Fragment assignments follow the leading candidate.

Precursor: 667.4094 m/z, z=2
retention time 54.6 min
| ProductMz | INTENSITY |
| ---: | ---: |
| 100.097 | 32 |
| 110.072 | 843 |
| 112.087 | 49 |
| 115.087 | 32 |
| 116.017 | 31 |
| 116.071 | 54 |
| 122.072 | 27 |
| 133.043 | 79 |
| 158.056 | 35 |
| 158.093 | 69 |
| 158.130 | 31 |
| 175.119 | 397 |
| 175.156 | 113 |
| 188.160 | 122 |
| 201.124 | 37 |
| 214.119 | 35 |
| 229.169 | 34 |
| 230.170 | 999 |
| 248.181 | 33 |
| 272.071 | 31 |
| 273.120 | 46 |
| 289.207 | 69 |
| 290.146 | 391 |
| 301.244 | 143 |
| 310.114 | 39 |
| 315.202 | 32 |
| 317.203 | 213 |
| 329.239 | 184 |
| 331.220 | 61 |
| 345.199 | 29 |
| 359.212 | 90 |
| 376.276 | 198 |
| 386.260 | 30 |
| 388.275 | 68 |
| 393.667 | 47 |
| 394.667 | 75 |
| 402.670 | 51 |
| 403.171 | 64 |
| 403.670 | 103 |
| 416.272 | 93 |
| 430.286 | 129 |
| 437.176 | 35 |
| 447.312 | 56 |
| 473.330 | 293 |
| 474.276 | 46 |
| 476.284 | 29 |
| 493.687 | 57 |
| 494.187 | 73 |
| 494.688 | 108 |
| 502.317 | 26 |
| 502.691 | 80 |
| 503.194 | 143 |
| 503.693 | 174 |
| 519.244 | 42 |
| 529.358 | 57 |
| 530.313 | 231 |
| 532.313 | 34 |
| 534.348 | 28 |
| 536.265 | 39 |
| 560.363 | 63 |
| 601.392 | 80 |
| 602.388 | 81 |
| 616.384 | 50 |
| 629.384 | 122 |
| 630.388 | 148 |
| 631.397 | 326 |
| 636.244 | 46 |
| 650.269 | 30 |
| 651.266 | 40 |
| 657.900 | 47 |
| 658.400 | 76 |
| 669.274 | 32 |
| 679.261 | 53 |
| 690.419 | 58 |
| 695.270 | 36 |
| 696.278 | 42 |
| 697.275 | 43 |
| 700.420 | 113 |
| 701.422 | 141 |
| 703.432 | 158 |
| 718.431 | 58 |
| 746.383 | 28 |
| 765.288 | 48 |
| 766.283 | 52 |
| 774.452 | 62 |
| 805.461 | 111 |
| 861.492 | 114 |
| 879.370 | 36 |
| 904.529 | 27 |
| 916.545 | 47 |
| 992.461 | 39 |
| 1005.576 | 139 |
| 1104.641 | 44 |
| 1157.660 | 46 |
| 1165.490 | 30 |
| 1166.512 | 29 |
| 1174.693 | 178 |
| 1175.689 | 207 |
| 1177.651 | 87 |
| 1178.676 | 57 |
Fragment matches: {"tag ion": 230.170, "a1": 301.244, "b1": 329.239, "y1": 376.276, "b2": 430.286, "y2": 473.330, "b3": 529.358, "y3": 560.363, "b4": 616.384, "y4": 631.397, "p-H2O(2+)": 658.400, "y5-H2O": 700.420, "b5": 703.432, "y5": 718.431, "b6": 774.452, "y6": 805.461, "b7": 861.492, "y7": 904.529, "y8": 1005.576}
Hits:
#1 [+229.1629]-VTVSSASPK[+229.1629] [0.99]
PTMs: a TMT 6/10/11-plex tag on the N-terminus and a TMT 6/10/11-plex tag on K9
Monoisotopic mass: 1332.8019 Da
Mass error: +1.8 ppm
Cleavages seen: 8 of 8
Precursor neutral mass: 1332.804 Da
Cleavage: one end was not made by the enzyme
Order not fixed by the main ion series: none

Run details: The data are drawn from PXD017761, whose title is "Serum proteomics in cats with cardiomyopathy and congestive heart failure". Derived from Felis catus. Sample details: material: serum. Proteins were proteolysed with trypsin. Mass spectrometer: Q Exactive.